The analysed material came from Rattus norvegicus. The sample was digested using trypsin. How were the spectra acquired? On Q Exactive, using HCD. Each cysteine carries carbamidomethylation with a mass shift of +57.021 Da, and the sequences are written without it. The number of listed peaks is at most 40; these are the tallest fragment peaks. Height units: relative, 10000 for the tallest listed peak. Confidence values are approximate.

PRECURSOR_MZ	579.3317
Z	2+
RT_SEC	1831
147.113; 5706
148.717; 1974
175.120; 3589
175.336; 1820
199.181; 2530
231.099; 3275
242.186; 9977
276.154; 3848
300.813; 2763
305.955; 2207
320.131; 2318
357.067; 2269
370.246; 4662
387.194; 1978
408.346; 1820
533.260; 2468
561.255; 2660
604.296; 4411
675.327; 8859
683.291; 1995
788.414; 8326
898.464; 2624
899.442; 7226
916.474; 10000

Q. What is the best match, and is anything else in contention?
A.
1. LKQLAAEQEK (99%)

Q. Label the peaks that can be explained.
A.
- y1 +K, 147.113
- y2 +E, 276.154
- y4 +EQ, 533.260
- y5 +A, 604.296
- y6 +A, 675.327
- y7 +L, 788.414
- y8 +Q, 916.474
- b2 +LK, 242.186
- b3 +Q, 370.246
- y3-17, 387.194
- y8-18, 898.464
- y8-17, 899.442